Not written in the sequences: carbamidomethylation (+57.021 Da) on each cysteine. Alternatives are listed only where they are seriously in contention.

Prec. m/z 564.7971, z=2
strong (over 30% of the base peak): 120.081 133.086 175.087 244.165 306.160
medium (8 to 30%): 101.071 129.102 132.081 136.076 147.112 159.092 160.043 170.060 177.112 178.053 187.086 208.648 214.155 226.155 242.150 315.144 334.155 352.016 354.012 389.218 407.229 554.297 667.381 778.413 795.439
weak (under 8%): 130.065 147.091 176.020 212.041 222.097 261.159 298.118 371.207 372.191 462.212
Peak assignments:
- y1, 147.112
- y2, 244.165
- y3, 407.229
- y4, 554.297
- y5, 667.381
- y6, 795.439
- b2, 334.155
- b3, 462.212
- y1-H2O, 129.102
- y2-H2O, 226.155
- y3-H2O, 389.218
- y6-NH3, 778.413
- a2, 306.160
- internal QI-CO, 214.155
- internal QI, 242.150
- internal IF, 261.159
- internal WQ, 315.144
- Imm-Q, 101.071
- Imm-F, 120.081
- Imm-Y, 136.076
- Imm-W, 159.092
Suggested sequence: FWQIFYPK 0.99
Modifications: none | Error: -0.7 ppm | Intensity explained: 62% | Backbone bonds with an ion: 6 of 7

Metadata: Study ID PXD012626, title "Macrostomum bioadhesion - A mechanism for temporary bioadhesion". Source organism: Macrostomum lignano. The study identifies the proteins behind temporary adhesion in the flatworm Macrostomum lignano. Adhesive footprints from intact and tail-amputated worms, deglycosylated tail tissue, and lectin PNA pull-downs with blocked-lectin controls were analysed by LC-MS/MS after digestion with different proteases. Sample conditions: strain: DV1; material: adhesive footprints. Proteins were cut into peptides with trypsin. Instrument and fragmentation method: Q Exactive, HCD.